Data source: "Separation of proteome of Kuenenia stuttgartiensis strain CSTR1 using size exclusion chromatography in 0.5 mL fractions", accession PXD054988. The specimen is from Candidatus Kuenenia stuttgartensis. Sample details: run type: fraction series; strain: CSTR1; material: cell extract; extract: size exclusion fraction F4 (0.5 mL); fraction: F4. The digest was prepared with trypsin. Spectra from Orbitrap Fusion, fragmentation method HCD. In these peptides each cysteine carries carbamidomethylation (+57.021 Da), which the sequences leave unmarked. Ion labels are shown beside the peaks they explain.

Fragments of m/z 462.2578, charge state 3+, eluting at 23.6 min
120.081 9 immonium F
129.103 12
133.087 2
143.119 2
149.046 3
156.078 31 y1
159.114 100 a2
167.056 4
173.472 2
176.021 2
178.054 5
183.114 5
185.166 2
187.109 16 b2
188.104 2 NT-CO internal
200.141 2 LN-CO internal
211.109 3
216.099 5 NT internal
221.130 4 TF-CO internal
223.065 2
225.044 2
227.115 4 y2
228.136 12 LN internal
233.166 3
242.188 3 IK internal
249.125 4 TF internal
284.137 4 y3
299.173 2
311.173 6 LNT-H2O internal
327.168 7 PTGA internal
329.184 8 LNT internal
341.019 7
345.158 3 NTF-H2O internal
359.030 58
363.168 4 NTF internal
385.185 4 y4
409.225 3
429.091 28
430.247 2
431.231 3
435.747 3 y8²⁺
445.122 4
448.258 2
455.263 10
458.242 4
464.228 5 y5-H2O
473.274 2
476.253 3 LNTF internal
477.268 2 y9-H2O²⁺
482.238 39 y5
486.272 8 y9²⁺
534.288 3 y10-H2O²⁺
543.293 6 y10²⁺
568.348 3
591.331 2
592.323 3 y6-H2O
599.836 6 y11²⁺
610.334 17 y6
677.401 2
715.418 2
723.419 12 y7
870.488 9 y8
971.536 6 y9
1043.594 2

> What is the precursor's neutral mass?
1383.752 Da [(m/z − 1.00728) × 3].

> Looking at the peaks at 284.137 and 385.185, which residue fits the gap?
Difference 101.048, in line with threonine (T) (residue mass 101.048).

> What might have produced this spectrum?
SVLNTFIKPTGAH
Confidence: 99%

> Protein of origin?
DevR family CRISPR-associated autoregulator (KSMBR1_0479, Q1Q4B5, Kuenenia stuttgartiensis), residues 234 to 246; the same sequence is also encoded elsewhere (other genes: 1).